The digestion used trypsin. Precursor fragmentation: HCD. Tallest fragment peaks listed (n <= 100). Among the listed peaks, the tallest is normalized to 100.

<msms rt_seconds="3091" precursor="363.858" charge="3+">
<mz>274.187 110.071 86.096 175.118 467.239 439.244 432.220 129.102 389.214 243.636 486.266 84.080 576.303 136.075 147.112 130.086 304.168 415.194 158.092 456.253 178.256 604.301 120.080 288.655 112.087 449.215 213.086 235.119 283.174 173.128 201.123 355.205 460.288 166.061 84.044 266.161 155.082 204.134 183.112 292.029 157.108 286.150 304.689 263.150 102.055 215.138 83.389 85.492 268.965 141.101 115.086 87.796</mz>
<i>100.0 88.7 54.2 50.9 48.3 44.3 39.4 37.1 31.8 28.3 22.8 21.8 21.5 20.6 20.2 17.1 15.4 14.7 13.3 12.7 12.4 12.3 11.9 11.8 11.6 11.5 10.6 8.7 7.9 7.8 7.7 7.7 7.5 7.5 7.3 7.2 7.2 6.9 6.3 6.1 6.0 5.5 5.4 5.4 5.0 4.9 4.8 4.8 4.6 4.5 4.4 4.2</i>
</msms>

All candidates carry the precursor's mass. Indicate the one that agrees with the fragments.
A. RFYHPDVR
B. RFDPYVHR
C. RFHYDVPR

Pick A, RFYHPDVR. Matched ions (b and y): 7 for A, 2 for B and 5 for C.

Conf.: 0.99
Ions assigned: 175.118 = y1, 274.187 = y2, 389.214 = y3, 486.266 = y4, 243.636 = y4 2+, 467.239 = b3, 604.301 = b4, 157.108 = y1-H2O, 158.092 = y1-NH3, 439.244 = a3, 576.303 = a4, 213.086 = internal PD, 235.119 = internal HP, 449.215 = internal HPDV, 110.071 = immonium H, 112.087 = immonium R-NH3, 120.080 = immonium F, 136.075 = immonium Y